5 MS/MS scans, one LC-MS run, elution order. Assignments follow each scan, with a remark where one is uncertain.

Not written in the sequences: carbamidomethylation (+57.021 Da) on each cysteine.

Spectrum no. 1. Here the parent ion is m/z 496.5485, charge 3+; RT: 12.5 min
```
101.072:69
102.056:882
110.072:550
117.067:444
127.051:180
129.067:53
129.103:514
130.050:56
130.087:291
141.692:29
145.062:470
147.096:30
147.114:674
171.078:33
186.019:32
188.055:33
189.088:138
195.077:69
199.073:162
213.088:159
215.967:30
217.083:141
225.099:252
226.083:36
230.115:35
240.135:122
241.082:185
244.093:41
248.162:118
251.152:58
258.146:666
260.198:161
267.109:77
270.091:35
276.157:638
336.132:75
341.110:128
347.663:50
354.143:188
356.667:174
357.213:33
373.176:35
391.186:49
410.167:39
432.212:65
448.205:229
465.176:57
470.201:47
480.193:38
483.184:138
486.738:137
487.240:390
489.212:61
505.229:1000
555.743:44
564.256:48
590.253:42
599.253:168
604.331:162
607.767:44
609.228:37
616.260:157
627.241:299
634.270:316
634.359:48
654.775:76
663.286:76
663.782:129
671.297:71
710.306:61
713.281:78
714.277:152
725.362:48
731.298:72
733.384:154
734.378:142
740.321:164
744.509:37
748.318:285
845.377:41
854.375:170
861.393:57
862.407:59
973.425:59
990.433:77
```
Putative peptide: GSESHELNEGGDEK, very strong
Monoisotopic mass: 1486.6172 Da | Backbone bonds with an ion: 12 of 13 | Organism: Homo sapiens
Fragment assignments: 102.056 imm E, 110.072 imm H, 117.067 a_2, 127.051 b_2-H2O, 129.103 y_1-H2O, 130.087 y_1-NH3, 145.062 b_2, 147.114 y_1, 189.088 internal SE-CO, 199.073 internal SE-H2O, 217.083 internal SE, 225.099 internal SH, 226.083 internal NE-H2O, 244.093 internal NE, 258.146 y_2-H2O, 267.109 internal HE, 276.157 y_2, 336.132 internal ESH-H2O, 354.143 internal ESH, 373.176 y_3-H2O, 391.186 y_3, 448.205 y_4, 480.193 b_5-H2O, 483.184 internal ESHE, 505.229 y_5, 555.743 y_10-NH3++, 564.256 y_10++, 599.253 y_11-NH3++, 607.767 y_11++, 609.228 b_6-H2O, 616.260 y_6-H2O, 627.241 b_6, 634.270 y_6, 663.286 y_12-H2O++, 663.782 y_12-NH3++, 731.298 y_7-NH3, 740.321 b_7, 748.318 y_7, 854.375 b_8, 861.393 y_8, 973.425 y_9-NH3, 990.433 y_9

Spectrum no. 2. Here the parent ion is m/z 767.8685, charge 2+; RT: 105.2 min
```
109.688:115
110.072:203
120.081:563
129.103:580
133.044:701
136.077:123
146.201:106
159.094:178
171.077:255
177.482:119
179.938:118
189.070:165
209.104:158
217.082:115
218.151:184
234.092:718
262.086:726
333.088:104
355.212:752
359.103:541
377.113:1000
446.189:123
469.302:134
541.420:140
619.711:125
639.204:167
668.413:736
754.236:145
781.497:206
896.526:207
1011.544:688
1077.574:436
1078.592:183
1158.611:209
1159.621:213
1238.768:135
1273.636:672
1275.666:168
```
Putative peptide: CTDFDDISLLHAK, very strong
Monoisotopic mass: 1533.7133 Da | Backbone bonds with an ion: 8 of 12 | Organism: Homo sapiens
Fragment assignments: 110.072 imm H, 120.081 imm F, 129.103 y_1-H2O, 133.044 a_1, 209.104 internal HA, 217.082 internal TD, 218.151 y_2, 234.092 a_2, 262.086 b_2, 355.212 y_3, 359.103 b_3-H2O, 377.113 b_3, 639.204 b_5, 668.413 y_6, 754.236 b_6, 781.497 y_7, 896.526 y_8, 1011.544 y_9, 1158.611 y_10, 1159.621 y_10 iso1, 1273.636 y_11

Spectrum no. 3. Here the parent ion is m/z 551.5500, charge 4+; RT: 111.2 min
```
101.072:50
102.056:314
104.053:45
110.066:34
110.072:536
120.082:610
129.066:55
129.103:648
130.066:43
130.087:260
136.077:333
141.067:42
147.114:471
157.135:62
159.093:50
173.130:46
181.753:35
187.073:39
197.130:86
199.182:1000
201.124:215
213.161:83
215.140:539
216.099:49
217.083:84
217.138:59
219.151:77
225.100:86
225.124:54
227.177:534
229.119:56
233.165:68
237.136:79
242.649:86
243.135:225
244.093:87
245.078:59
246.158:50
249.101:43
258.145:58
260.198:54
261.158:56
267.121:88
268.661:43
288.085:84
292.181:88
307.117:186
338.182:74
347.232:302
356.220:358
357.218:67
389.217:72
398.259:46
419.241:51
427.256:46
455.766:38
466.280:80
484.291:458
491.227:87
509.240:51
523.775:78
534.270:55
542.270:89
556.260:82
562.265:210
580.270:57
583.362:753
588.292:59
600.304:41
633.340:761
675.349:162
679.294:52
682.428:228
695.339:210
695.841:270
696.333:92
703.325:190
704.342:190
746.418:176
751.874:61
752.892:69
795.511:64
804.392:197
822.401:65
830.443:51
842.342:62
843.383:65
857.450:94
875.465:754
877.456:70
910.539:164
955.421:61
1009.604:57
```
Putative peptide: ELEHALEKNEVDLVVHSLK picked at isotope +1, weak; ELEHALEKN[Deamidated]EVDLVVHSLK, very weak
The extra dalton could be deamidation or an isotope peak.
Organism: Homo sapiens
Fragment assignments, assuming the first: 102.056 a_1, 110.072 imm H, 129.103 y_1-H2O, 130.087 y_1-NH3, 147.114 y_1, 173.130 internal SL-CO, 201.124 internal SL, 213.161 internal LV, 215.140 a_2, 216.099 internal NE-CO, 225.100 internal HS, 225.124 b_2-H2O, 229.119 internal EV, 237.136 internal VH, 242.649 y_4++, 243.135 b_2, 244.093 internal NE, 258.145 internal EK, 260.198 y_2, 292.181 y_5++, 338.182 b_6-H2O++, 347.232 y_3, 398.259 y_7++, 427.256 internal VDLV, 455.766 y_8++, 466.280 y_4-H2O, 484.291 y_4, 491.227 b_4-H2O, 509.240 b_4, 523.775 b_9-H2O++, 562.265 b_5-H2O, 580.270 b_5, 583.362 y_5, 588.292 b_10-H2O++, 675.349 b_6-H2O, 682.428 y_6, 695.339 b_12-H2O++, 695.841 b_12-NH3++, 704.342 b_12++, 746.418 y_13-H2O++, 751.874 b_13-H2O++, 795.511 y_7, 804.392 b_7-H2O, 822.401 b_7, 910.539 y_8, 1009.604 y_9

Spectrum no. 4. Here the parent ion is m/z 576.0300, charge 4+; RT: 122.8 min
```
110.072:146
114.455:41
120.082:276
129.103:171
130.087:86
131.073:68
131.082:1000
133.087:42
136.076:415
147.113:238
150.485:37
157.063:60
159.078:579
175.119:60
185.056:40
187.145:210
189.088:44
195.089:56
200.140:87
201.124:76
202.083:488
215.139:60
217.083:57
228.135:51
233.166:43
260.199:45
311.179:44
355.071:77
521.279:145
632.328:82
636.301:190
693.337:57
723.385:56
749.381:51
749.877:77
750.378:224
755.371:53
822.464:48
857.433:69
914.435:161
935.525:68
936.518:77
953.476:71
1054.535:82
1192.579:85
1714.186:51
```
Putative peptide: SASN[Deamidated]IDDVLGHHTGFLDTCLK, strong
Monoisotopic mass: 2300.0743 Da | Backbone bonds with an ion: 11 of 20 | Organism: Homo sapiens
Fragment assignments: 110.072 imm H, 120.082 imm F, 129.103 y_1-H2O, 130.087 y_1-NH3, 131.082 a_2, 147.113 y_1, 159.078 b_2, 189.088 internal DT-CO, 195.089 internal GH, 217.083 internal DT, 260.199 y_2, 521.279 y_4, 636.301 y_5, 693.337 y_12++, 749.381 y_6, 749.877 y_13++, 914.435 y_16++, 953.476 y_8, 1054.535 y_9

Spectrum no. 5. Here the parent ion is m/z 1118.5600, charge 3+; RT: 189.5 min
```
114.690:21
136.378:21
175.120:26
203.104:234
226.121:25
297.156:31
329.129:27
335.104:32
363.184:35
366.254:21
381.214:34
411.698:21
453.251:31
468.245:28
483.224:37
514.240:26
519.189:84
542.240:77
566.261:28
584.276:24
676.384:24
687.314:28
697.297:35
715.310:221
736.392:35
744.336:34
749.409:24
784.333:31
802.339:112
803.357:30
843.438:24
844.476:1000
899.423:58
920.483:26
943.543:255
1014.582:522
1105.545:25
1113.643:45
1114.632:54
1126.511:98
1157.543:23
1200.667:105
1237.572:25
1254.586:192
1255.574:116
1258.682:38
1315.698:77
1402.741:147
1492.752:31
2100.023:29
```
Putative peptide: SCSPSPVSPQVQPQAADTISDSVAVPASLLGMR picked at isotope +1, strong
Monoisotopic mass: 3351.6439 Da | Backbone bonds with an ion: 16 of 32 | Organism: Homo sapiens
Fragment assignments: 175.120 y_1, 226.121 internal PQ, 297.156 internal PQA, 335.104 b_3, 363.184 y_3, 381.214 internal PSPV, 453.251 internal PQVQ, 468.245 internal PSPVS, 483.224 internal PQAAD, 519.189 b_5, 676.384 y_6, 687.314 a_7, 697.297 b_7-H2O, 715.310 b_7, 749.409 y_15-H2O++, 784.333 b_8-H2O, 802.339 b_8, 844.476 y_8, 943.543 y_9, 1014.582 y_10, 1113.643 y_11, 1126.511 b_11, 1200.667 y_12, 1237.572 b_12-NH3, 1254.586 b_12, 1315.698 y_13, 1402.741 y_14

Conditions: The sample analysed here came from Homo sapiens. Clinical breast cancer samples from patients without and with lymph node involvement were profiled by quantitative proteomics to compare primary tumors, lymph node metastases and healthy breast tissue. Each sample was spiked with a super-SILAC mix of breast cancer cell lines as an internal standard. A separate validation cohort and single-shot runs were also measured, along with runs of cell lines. Experimental condition: material: cell line. The proteins had been digested by trypsin. Note that fragmentation was by HCD.